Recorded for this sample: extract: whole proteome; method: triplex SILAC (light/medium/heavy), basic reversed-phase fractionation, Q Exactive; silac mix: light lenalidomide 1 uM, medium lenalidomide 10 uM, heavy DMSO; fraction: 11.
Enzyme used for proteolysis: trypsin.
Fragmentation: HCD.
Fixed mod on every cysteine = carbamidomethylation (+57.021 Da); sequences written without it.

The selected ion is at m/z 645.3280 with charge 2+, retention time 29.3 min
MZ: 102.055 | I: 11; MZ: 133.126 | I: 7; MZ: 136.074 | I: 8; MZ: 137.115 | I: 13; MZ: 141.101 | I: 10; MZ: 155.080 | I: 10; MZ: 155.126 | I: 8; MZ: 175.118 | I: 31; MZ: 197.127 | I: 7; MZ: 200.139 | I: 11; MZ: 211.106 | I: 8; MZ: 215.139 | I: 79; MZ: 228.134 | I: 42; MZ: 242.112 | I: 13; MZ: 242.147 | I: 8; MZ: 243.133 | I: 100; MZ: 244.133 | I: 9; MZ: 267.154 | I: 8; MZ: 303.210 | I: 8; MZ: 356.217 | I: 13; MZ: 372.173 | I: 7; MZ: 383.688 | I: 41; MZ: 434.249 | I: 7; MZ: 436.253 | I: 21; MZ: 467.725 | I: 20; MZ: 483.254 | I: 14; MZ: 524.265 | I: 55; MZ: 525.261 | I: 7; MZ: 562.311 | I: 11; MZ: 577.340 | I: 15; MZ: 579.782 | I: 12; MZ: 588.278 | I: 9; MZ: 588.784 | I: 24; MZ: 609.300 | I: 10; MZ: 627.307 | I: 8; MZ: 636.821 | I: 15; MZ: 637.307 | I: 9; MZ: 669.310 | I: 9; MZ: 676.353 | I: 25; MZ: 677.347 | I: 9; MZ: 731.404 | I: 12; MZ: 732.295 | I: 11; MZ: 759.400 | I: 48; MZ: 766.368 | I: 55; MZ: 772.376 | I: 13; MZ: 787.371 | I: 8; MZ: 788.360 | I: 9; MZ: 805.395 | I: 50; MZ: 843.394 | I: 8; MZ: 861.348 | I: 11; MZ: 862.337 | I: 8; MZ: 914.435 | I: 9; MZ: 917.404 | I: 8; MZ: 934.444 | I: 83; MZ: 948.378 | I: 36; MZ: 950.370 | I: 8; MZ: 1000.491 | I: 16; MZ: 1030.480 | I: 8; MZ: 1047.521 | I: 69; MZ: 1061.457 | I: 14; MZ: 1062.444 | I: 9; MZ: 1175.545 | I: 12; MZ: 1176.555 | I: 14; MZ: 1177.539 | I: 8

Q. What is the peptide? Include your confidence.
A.
1) LELEENQMKR | confident, 99%

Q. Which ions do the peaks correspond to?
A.
- 102.055: immonium E
- 175.118: y1
- 215.139: a2
- 243.133: b2
- 303.210: y2
- 356.217: b3
- 372.173: int(ELE)
- 434.249: y3
- 467.725: y7(2+)
- 524.265: y8(2+)
- 562.311: y4
- 579.782: y9-H2O(2+)
- 588.784: y9(2+)
- 676.353: y5
- 805.395: y6
- 917.404: y7-NH3
- 934.444: y7
- 1047.521: y8
- 1176.555: y9

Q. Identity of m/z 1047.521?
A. The ion observed at m/z 1047.521 is y8. It represents the last 8 residues (LEENQMKR), charge 1+.